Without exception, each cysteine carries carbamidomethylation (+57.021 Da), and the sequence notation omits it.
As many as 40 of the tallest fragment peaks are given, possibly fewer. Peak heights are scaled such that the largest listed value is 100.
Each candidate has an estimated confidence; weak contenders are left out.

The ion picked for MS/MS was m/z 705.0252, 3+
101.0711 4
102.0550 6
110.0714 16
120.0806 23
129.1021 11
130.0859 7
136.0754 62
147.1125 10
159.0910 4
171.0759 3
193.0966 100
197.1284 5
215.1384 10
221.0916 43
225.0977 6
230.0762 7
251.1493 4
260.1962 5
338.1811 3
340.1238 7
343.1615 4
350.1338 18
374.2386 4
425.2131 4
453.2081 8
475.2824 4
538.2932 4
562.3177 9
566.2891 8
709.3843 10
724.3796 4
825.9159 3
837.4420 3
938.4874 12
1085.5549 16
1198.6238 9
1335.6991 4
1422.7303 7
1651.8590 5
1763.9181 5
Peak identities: [(193.0966, "a2"), (136.0754, "imm. Y"), (221.0916, "b2"), (120.0806, "imm. F"), (350.1338, "b3"), (1085.5549, "y9"), (110.0714, "imm. H"), (938.4874, "y8"), (129.1021, "y1-H2O"), (709.3843, "y6"), (147.1125, "y1"), (1198.6238, "y10"), (562.3177, "y5"), (453.2081, "LDSH internal"), (130.0859, "y1-NH3"), (340.1238, "DSH internal"), (1422.7303, "y12"), (225.0977, "SH internal"), (102.0550, "imm. E"), (1763.9181, "y15"), (260.1962, "y2"), (475.2824, "y4"), (1335.6991, "y11"), (374.2386, "y3"), (101.0711, "imm. Q"), (251.1493, "HL internal"), (837.4420, "y7"), (825.9159, "y14++"), (338.1811, "SHL internal")]
Possible peptides:
1) GYEILDSHLFTQFSTNIK (near certain, 99%)
PTMs: none; Chemical formula: C97H145N23O30; Order not fixed by the main ion series: G1-Y2, L5-D6

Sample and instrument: The peptides result from digestion with trypsin. Instrument: Q Exactive. The software merged each recognised isotope cluster into one peak at charge 1.